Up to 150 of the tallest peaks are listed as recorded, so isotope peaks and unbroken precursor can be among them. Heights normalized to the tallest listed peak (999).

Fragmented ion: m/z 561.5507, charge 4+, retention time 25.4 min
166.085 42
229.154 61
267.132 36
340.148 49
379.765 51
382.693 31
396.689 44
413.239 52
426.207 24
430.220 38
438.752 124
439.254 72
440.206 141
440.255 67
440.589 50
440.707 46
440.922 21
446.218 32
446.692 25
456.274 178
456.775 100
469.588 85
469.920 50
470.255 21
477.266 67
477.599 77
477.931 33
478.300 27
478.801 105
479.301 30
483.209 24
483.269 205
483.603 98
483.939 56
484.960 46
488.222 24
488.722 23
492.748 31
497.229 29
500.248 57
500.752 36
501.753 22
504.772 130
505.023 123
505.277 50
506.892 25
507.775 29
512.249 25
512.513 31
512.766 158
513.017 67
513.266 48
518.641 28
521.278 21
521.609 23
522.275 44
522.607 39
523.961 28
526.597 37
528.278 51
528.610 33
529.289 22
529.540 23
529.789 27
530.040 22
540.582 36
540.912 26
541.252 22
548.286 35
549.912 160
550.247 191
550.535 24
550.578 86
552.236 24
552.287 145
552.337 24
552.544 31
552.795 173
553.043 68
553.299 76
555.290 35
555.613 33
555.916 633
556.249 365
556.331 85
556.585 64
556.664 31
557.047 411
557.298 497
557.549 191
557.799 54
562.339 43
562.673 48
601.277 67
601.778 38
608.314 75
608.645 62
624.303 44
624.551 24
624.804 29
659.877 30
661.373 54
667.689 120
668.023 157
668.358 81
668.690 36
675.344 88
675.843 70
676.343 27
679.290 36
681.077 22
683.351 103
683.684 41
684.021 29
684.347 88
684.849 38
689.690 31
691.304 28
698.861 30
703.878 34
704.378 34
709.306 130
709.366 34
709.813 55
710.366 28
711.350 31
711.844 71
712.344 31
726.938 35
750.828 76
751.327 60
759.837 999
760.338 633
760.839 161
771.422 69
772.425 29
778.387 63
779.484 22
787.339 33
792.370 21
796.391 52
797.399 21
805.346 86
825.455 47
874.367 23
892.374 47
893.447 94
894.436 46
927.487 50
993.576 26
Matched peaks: 548.286 y4, 661.373 y5, 438.752 y7++, 659.877 y11++, 483.269 y12+++, 521.609 y13+++, 667.689 y18+++, 529.289 y19++++, 796.391 b8, 528.278 b15+++, 778.387 b8-H2O, 675.344 b13-H2O++, 557.047 precursor-H2O++++, 557.298 precursor-NH3++++, 439.254 y7++ M+1, 483.603 y12+++ M+1, 483.939 y12+++ M+2, 528.610 b15+++ M+1, 529.540 y19++++ M+1, 529.789 y19++++ M+2, 530.040 y19++++ M+3, 557.549 precursor-NH3++++ M+1, 557.799 precursor-NH3++++ M+2, 668.023 y18+++ M+1, 668.358 y18+++ M+2, 668.690 y18+++ M+3, 675.843 b13-H2O++ M+1, 676.343 b13-H2O++ M+2, 797.399 b8 M+1
Candidates, best first: {"ELPRGAGDEGKKESKIERLM": 0.90}
Formula: C94H163N29O32S | Error: -0.1 ppm | Species: Chlamydomonas reinhardtii | Observed mass: 2242.174 Da | Peptide ends: one end was not made by the enzyme | Order not shown by the fragments: P3-G7, G10-E13, S14-K15, E17-M20

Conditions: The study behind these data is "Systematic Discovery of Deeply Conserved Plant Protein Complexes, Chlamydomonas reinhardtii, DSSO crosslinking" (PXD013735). Origin (species): Chlamydomonas reinhardtii. Experimental condition: run type: fraction series; strain: UTEX 90; material: whole-cell native extract; treatment: DSSO crosslinking (0.5 mM, 1 hour); extract: size exclusion chromatography fraction of native extract; fraction: SEC fraction 13. For digestion, chymotrypsin was used. The mass spectrometer used was Orbitrap Fusion Lumos, with CID as the fragmentation method.